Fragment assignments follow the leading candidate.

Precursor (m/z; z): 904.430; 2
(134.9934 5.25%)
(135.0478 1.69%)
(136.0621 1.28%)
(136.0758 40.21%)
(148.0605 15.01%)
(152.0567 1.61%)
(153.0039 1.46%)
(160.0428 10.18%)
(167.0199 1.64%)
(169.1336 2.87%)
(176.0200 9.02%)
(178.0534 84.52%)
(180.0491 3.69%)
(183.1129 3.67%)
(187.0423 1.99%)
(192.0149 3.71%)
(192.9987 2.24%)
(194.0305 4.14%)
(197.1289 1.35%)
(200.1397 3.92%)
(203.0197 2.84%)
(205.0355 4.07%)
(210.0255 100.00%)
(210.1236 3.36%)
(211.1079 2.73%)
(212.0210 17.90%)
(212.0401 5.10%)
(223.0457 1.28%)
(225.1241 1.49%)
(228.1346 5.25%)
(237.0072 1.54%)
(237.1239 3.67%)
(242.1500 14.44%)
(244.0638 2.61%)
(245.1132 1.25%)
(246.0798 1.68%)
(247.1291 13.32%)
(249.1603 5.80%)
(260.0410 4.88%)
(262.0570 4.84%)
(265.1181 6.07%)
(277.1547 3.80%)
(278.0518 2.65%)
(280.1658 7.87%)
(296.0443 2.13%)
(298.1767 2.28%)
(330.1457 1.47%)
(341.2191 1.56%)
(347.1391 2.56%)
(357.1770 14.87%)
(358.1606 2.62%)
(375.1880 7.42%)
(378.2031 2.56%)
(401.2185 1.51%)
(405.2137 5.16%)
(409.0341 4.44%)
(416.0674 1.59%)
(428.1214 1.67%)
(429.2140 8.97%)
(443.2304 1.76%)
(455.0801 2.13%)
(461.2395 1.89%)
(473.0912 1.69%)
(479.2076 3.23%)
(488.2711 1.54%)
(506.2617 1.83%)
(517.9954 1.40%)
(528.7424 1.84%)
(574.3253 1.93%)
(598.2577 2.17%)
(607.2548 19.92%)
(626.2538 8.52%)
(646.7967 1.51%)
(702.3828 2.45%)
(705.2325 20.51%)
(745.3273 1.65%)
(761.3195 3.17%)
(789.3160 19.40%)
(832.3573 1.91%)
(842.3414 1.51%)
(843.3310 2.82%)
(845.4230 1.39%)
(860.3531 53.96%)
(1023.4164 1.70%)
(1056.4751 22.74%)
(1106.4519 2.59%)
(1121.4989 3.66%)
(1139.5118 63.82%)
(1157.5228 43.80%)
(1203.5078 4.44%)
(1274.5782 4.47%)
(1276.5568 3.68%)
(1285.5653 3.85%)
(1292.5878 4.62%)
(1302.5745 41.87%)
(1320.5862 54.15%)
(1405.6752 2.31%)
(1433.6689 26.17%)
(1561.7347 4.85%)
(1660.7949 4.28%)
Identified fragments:
| m/z | ion |
|---|---|
| 148.0605 | y1 +E |
| 247.1291 | y2 +V |
| 375.1880 | y3 +Q |
| 488.2711 | y4 +I |
| 626.2538 | b6 |
| 789.3160 | b7 +Y |
| 860.3531 | b8 +A |
| 479.2076 | b9++ +P |
| 1056.4751 | b10 +V |
| 528.7424 | b10++ |
| 1157.5228 | b11 +T |
| 1320.5862 | b12 +Y |
| 1433.6689 | b13 +I |
| 1561.7347 | b14 +Q |
| 1660.7949 | b15 +V |
| 357.1770 | y3-H2O |
| 358.1606 | y3-NH3 |
| 842.3414 | b8-H2O |
| 843.3310 | b8-NH3 |
| 1139.5118 | b11-H2O |
| 1302.5745 | b12-H2O |
| 598.2577 | a6 |
| 761.3195 | a7 |
| 832.3573 | a8 |
| 1292.5878 | a12 |
| 1405.6752 | a13 |
| 169.1336 | int(PV-CO) |
| 197.1289 | int(PV) |
| 200.1397 | int(QV-CO) |
| 228.1346 | int(QV) |
| 237.1239 | int(TY-CO) |
| 242.1500 | int(IQ) |
| 249.1603 | int(YI-CO) |
| 265.1181 | int(TY) |
| 277.1547 | int(YI) |
| 280.1658 | int(PVT-H2O) |
| 298.1767 | int(PVT) |
| 341.2191 | int(IQV) |
| 378.2031 | int(TYI) |
| 405.2137 | int(YIQ) |
| 461.2395 | int(PVTY) |
| 506.2617 | int(TYIQ) |
| 574.3253 | int(PVTYI) |
| 702.3828 | int(PVTYIQ) |
| 136.0758 | immonium Y |
Match: DTTNGHYAPVTYIQVE (secure)
Theoretical neutral mass: 1806.8424 Da | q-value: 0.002 | Source protein: Glutamyl endopeptidase (sspA, P0C1U8) | Position in protein: 81-96 | Organism: Staphylococcus aureus | Termini: one end was not made by the enzyme | Order not shown by the fragments: D1-H6

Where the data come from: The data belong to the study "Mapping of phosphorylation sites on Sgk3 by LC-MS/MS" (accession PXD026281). Sample from Homo sapiens. Recorded for this sample: strain: Sf9 insect cells (expression host); material: purified recombinant Sgk3 protein; extract: GluC digest. Protease: Glu-C. Run on Q Exactive. Fragment peaks have been charge-reduced to 1+ wherever their charge could be determined.